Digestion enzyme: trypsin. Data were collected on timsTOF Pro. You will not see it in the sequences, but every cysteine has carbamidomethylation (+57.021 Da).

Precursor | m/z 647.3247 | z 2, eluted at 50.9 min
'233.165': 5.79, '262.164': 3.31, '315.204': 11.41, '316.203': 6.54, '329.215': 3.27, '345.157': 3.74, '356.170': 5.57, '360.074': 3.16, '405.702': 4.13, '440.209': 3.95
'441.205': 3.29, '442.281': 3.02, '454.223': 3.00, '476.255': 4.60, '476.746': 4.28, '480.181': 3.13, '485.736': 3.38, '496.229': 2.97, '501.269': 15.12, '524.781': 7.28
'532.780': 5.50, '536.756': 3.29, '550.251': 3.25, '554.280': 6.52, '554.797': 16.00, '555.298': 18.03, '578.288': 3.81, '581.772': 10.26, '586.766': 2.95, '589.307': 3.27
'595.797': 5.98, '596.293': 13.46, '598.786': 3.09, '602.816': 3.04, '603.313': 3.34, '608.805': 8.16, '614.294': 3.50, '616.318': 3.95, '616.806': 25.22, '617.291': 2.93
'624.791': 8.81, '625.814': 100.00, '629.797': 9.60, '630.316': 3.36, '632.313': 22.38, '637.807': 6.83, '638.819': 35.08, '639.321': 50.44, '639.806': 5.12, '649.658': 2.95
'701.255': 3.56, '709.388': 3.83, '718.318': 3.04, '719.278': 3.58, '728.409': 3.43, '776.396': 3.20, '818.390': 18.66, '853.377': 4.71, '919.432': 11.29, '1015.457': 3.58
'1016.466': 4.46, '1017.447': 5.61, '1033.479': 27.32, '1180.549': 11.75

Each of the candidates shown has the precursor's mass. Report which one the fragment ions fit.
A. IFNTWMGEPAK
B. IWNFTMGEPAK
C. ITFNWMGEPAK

Best fit: A

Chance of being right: 99%
Assigned peaks: 233.165 [a2] | 315.204 [y3] | 476.255 [b4] | 501.269 [y5] | 581.772 [y10-H2O^2] | 614.294 [y6-H2O] | 632.313 [y6] | 818.390 [y7] | 919.432 [y8] | 1016.466 [y9-NH3] | 1033.479 [y9] | 1180.549 [y10]